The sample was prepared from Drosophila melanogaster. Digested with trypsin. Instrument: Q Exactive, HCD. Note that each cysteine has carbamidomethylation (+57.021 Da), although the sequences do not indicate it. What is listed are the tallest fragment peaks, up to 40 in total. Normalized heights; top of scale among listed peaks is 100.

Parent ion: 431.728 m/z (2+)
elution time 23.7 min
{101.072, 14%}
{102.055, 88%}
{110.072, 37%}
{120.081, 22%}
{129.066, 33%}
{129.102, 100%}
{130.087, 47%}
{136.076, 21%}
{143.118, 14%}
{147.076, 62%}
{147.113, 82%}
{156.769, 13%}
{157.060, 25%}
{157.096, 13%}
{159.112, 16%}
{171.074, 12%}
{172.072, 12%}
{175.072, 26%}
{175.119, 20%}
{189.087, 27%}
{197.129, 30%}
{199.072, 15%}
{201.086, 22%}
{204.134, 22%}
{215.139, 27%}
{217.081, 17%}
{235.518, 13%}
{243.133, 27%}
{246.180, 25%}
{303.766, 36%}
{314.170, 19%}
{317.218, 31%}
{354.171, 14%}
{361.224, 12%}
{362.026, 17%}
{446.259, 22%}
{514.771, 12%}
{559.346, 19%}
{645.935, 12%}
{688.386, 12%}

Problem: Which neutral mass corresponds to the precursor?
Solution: 861.441 Da; that is (m/z − 1.00728) times 2.

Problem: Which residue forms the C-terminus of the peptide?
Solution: That is lysine (K).

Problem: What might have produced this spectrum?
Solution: SSELEAVK
Probability correct: 99%

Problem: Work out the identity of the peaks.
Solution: 102.055 [imm. E] | 129.102 [y(1)-H2O] | 130.087 [y(1)-NH3] | 147.076 [a(2)] | 147.113 [y(1)] | 157.060 [b(2)-H2O] | 175.072 [b(2)] | 246.180 [y(2)] | 314.170 [int LEA] | 317.218 [y(3)] | 446.259 [y(4)] | 559.346 [y(5)] | 688.386 [y(6)]